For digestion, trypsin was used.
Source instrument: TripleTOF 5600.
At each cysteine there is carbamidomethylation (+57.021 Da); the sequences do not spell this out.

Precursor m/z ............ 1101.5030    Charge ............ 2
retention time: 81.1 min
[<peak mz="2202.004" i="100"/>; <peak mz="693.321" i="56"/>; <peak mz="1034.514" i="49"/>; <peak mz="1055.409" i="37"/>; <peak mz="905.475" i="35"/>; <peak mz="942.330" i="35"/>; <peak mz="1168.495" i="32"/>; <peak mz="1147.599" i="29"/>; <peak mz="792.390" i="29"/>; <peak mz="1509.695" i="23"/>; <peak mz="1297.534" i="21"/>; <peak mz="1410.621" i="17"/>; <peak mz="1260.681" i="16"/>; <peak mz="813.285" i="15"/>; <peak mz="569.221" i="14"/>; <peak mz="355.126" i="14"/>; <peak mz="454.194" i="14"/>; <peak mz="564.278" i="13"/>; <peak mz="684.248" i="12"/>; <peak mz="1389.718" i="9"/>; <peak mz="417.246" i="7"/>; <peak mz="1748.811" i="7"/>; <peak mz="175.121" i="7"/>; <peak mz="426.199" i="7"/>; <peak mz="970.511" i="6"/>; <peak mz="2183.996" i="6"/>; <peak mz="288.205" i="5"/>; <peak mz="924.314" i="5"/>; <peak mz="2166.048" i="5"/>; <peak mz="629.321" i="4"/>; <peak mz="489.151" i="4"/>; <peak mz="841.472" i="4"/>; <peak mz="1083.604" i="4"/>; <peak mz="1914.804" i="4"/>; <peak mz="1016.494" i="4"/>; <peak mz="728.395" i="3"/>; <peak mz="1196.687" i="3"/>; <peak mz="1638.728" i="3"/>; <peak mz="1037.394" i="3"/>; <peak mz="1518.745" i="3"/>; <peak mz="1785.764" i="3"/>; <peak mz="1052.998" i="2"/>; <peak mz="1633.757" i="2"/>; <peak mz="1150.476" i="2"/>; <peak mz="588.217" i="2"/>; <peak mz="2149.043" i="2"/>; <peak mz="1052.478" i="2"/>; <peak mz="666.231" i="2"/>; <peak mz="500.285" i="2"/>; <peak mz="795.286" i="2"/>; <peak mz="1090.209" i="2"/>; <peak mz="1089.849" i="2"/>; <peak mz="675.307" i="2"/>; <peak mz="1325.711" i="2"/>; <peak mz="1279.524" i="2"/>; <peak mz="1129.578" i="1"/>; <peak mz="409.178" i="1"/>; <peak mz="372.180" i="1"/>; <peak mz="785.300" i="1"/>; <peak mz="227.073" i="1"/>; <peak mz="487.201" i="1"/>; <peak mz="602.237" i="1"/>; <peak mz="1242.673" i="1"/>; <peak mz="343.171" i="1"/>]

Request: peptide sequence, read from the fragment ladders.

In neutral form, the 2+ precursor at m/z 1101.5030 has a mass of 2200.991 Da.

y series read C-terminus first; origin at water plus a proton (19.018):
y1 175.121: +156.103 = R
y2 288.205: +113.084 = L/I
y3 417.246: +129.041 = E
y4 564.278: +147.032 = M(+15.99)
y5 693.321: +129.043 = E
y6 792.390: +99.069 = V
y7 905.475: +113.085 = L/I
y8 1034.514: +129.039 = E
y9 1147.599: +113.085 = L/I
y10 1260.681: +113.082 = L/I
y11 1389.718: +129.037 = E
y12 1518.745: +129.027 = E
y14 1748.811: +230.066 = a mass that would fit D + D
The gap from the last y ion to the whole peptide (MH+) is 453.19, which corresponds to unidentified residues

b series from the N-terminal end, starting value H+ (1.007):
b? 355.126: +354.119 = unidentified residues
b? 454.194: +99.068 = V
b? 569.221: +115.027 = D
b? 684.248: +115.027 = D
b? 813.285: +129.037 = E
b? 942.330: +129.045 = E
b? 1055.409: +113.079 = L/I
b? 1168.495: +113.086 = L/I
b? 1297.534: +129.039 = E
b? 1410.621: +113.087 = L/I
b? 1509.695: +99.074 = V
b? 1638.728: +129.033 = E
b? 1785.764: +147.036 = M(+15.99)
b? 1914.804: +129.040 = E
Spacing between the final b ion and MH+ minus water: 269.18 = a mass that would fit L/I + R

Together the steps give <gap 354.119>VDDEELLELVEM[Oxidation]ELR, with each open stretch written as its mass. Leu and Ile weigh the same, so both are written L.

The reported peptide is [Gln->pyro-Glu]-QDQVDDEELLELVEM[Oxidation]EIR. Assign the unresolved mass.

354.119: [Gln->pyro-Glu]-QDQ, 354.118 by calculation
Its calculated mass is 2201.005 Da, and the precursor gives 2200.991.

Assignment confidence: 90%
Identified fragments:
175.12  y1
288.21  y2
355.13  b3
417.25  y3
426.20  a4
454.19  b4
487.20  int. DEEL
564.28  y4
569.22  b5
629.32  y5-64
666.23  b6-18
675.31  y5-18
684.25  b6
693.32  y5
728.40  y6-64
792.39  y6
795.29  b7-18
813.29  b7
841.47  y7-64
905.48  y7
924.31  b8-18
942.33  b8
970.51  y8-64
1016.49  y8-18
1034.51  y8
1037.39  b9-18
1055.41  b9
1083.60  y9-64
1129.58  y9-18
1147.60  y9
1150.48  b10-18
1168.50  b10
1196.69  y10-64
1242.67  y10-18
1260.68  y10
1279.52  b11-18
1297.53  b11
1389.72  y11
1410.62  b12
1509.70  b13
1518.75  y12
1638.73  b14
1748.81  y14
1785.76  b15
1914.80  b16
2202.00  precursor